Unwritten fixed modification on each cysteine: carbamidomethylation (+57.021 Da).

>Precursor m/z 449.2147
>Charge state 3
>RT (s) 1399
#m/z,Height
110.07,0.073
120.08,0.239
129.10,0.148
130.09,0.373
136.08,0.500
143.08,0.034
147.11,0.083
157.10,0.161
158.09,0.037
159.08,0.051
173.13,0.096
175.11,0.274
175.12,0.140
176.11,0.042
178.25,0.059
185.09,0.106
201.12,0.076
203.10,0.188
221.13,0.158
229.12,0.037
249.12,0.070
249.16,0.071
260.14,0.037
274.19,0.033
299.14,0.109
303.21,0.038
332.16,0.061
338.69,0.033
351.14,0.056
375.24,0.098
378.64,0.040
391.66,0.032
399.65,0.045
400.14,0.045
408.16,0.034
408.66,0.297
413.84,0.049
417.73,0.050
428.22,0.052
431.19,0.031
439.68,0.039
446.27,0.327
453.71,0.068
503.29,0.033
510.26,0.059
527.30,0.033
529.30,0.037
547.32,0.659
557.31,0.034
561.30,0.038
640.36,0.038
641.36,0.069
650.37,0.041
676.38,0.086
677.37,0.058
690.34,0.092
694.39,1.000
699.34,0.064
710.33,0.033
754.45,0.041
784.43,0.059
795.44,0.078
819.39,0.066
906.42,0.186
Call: YYLSEEEEKR (high, 99%)
Elemental formula: C59H88N14O22
Calculated mass: 1344.6198 Da
Share of listed intensity explained: 18%
Cleavages seen: 7 of 9
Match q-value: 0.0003
Source protein: Type I restriction enzyme endonuclease subunit (Moth_1670, Q2RHW7)
Residues: 569-578
Organism: Moorella thermoacetica
Neutral mass: 1344.622 Da
Order taken from the database: none
Annotation: imm. Y at 136.08, y7+ at 906.42, y1+ at 175.12, a2+ at 299.14, y5+ at 690.34, y7++ at 453.71, y6+ at 819.39, y8++ at 510.26, y2+ at 303.21, y4+ at 561.30, y1-NH3+ at 158.09
Probable second peptide in the scan: TTFTATVR [z=2] - b2+ at 203.10, y2+ at 274.19, y3+ at 375.24, y4+ at 446.27, y5+ at 547.32, y6+ at 694.39, y7+ at 795.44

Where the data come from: This one is from Moorella thermoacetica ATCC 39073. Experimental condition: strain: ATCC 39073. Protease for the digest: trypsin. Fragmentation was carried out by HCD, with Orbitrap Fusion Lumos as the instrument.